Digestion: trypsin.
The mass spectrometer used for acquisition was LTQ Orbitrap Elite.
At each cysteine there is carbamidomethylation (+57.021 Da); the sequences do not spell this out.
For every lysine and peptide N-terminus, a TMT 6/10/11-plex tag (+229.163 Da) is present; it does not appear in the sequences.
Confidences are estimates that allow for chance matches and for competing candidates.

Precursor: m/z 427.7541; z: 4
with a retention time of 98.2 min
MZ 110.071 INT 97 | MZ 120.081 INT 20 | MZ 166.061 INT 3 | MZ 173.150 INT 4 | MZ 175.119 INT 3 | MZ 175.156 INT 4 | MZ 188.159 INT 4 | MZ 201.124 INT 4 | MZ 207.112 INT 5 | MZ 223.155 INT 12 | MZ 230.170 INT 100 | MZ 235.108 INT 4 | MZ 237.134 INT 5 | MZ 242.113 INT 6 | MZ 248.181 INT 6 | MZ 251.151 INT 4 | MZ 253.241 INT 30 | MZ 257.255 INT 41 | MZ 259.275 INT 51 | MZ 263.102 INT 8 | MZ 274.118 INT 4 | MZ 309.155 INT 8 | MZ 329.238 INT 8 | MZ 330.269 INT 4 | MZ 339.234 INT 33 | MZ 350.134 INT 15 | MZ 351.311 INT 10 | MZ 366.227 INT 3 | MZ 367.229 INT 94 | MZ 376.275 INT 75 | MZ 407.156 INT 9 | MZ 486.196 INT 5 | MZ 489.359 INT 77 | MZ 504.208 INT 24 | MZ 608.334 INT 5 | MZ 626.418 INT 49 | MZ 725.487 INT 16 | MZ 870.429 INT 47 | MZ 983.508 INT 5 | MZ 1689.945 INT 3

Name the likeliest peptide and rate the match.
HPGSFDIVHIK [99%]

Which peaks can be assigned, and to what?
  110.07 immonium H
  120.08 immonium F
  207.11 int. SF-28
  223.16 int. HI-28
  230.17 intact tag
  235.11 int. SF
  237.13 int. VH
  242.11 int. PGS
  251.15 int. HI
  263.10 int. FD
  339.23 a(1)
  350.13 int. SFD
  367.23 b(1)
  376.28 y(1)
  407.16 int. GSFD
  489.36 y(2)
  504.21 int. PGSFD
  608.33 b(4)
  626.42 y(3)
  725.49 y(4)
  870.43 b(6)
  983.51 b(7)

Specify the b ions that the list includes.
b1, b4, b6 and b7.

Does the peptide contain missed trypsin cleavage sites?
No.

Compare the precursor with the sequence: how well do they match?
Theoretical m/z 427.7541; mass error 0.0 ppm.

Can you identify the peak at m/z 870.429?
The peak at m/z 870.429 is b(6): the first 6 residues (HPGSFD), charge 1+.